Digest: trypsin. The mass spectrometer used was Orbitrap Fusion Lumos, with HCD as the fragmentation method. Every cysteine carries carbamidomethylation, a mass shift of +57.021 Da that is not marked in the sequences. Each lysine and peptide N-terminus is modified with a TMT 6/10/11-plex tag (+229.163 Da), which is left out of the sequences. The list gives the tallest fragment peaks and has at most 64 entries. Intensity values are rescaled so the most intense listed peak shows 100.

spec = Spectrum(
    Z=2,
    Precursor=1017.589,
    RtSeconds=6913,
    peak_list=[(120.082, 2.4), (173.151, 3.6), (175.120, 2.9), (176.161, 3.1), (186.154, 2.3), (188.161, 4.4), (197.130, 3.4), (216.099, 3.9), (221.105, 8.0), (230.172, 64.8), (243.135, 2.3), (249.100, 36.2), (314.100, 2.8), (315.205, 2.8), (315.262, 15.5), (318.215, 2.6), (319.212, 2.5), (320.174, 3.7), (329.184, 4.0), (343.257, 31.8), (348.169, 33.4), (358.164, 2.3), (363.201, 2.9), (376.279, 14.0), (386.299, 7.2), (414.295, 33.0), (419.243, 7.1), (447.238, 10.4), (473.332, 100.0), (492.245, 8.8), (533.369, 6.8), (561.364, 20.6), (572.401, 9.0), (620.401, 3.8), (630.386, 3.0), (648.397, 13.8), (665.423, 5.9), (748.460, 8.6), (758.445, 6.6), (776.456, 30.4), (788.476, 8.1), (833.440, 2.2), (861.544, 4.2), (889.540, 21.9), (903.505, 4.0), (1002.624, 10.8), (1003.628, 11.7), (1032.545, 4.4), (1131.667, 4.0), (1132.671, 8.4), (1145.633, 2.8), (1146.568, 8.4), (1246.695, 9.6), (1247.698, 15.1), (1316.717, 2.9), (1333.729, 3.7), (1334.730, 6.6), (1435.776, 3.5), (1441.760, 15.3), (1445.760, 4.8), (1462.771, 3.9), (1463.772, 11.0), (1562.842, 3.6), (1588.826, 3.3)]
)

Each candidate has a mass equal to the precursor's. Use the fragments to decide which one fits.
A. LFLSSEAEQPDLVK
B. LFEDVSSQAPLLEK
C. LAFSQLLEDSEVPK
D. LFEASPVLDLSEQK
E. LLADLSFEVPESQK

C fits best. b and y ions with a match: 2 for A, 2 for B, 18 for C, 2 for D and 2 for E.

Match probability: 0.99
Identified fragments:
473.33	y2+
230.17	intact tag
414.30	b2+
343.26	b1+
776.46	b5+
889.54	b6+
561.36	b3+
315.26	a1+
376.28	y1+
648.40	b4+
1003.63	b7+ isotope
1002.62	b7+
1246.70	b9+
572.40	y3+
748.46	a5+
788.48	y5+
386.30	a2+
533.37	a3+
758.45	b5-H2O+
1032.55	y7+
861.54	a6+
1131.67	b8+
903.51	y6+
329.18	int SQL
216.10	int SQ
1462.77	b11+
620.40	a4+
1333.73	b10+
197.13	int VP
630.39	b4-H2O+
1145.63	y8+
120.08	Imm-F
243.14	int LE
358.16	int LED